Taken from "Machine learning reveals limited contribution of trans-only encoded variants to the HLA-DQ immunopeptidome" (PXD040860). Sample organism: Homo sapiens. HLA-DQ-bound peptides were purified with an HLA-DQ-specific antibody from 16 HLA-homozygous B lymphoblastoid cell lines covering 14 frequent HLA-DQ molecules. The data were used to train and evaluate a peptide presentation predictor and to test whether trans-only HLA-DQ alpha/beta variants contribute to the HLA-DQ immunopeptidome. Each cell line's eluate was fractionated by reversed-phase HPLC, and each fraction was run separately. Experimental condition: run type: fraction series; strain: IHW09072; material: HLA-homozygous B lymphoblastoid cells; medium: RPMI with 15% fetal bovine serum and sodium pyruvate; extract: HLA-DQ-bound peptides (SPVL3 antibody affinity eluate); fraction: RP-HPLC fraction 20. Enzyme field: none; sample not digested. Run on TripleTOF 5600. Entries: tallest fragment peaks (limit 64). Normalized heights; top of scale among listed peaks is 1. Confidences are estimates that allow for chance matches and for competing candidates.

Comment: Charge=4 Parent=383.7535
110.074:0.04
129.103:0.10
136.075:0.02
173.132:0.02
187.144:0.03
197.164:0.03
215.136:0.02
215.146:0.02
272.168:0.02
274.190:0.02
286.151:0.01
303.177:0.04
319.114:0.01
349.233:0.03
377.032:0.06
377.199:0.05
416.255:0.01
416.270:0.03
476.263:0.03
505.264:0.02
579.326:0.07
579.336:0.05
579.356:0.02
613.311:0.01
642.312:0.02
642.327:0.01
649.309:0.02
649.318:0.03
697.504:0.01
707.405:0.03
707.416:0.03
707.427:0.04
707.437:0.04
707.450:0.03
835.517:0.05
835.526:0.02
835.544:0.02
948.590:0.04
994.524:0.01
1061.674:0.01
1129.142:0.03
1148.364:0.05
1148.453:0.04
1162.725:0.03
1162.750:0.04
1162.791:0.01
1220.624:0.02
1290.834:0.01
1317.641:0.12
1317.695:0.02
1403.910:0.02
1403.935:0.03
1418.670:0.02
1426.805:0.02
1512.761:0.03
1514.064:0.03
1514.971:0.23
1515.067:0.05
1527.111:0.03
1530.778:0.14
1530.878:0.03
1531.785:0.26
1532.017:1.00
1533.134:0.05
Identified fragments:
y2+	303.177
y3+	416.255
y4+	579.326
y5+	707.416
y6+	835.517
y7+	948.590
y8+	1061.674
y9+	1162.725
y10+	1290.834
y11+	1403.910
b6+	697.504
y2-NH3+	286.151
prec+	1532.017
imm. Y	136.075
Top candidate: KIKTLIKKYIQR
Confidence: highly likely
Competing matches: nothing close
Precursor mass error: -8.1 ppm
Explained intensity: 39%
Bonds covered: 10 of 11
Protein's organism: Homo sapiens
Precursor neutral mass: 1530.985 Da
Residues whose order the peaks leave open: Q11-R12